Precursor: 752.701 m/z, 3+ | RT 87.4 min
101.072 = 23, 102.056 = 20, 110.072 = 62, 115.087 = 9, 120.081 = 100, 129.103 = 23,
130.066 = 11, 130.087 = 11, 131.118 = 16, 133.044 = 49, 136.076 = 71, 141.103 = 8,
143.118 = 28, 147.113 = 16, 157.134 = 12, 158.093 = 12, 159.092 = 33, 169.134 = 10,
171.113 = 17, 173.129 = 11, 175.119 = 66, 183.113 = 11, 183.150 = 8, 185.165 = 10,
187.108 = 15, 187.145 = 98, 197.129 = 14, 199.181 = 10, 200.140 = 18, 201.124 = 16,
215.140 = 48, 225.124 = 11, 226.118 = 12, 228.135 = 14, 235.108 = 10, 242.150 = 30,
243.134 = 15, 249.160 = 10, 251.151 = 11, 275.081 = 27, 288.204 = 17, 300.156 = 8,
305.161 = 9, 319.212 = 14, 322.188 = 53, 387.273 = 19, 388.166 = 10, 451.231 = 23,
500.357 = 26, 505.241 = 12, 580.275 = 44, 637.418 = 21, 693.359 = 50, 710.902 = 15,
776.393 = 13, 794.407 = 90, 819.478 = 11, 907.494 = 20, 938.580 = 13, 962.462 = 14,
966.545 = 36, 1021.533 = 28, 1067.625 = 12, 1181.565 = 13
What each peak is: 175.119 (y1 +R), 322.188 (y2 +F), 451.231 (y3 +E), 226.118 (y3^2), 580.275 (y4 +E), 693.359 (y5 +I), 794.407 (y6 +T), 907.494 (y7 +L), 1021.533 (y8 +N), 1181.565 (y9 +C[Carbamidomethyl]), 505.241 (b3 +FDK[GG]), 776.393 (b6 +SAL), 962.462 (b8 +EG), 158.093 (y1-17), 305.161 (y2-17), 235.108 (a2), 300.156 (LEG internal), 388.166 (LC[Carbamidomethyl]N internal), 102.056 (immonium E), 120.081 (immonium F), 133.044 (immonium C(cam))
Proposed peptides:
#1 FDK[GG]SALEGLC[Carbamidomethyl]NLTIEEFR (prob. 0.99)
Mods: a diglycine remnant of ubiquitin on K3 and carbamidomethylation on C10
Elemental formula: C98H154N26O33S
Calculated mass: 2255.0892 Da
Intensity explained: 42%
Backbone bonds with an ion: 12 of 17
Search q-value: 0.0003
Order taken from the database: F1-K3, S4-L6, E7-G8

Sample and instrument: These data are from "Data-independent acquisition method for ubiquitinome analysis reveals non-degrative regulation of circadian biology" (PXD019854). The sample was prepared from Homo sapiens. The sample: strain: U2OS; material: cells; treatment: MG132 (proteasome inhibitor); dose: 10 µM; time: 4 h; medium: DMEM with 10% fetal bovine serum; extract: diGly (K-ε-GG) antibody enrichment; fraction: pool P2. Proteolytic enzyme: trypsin. Fragment spectra were generated by HCD and measured on Q Exactive.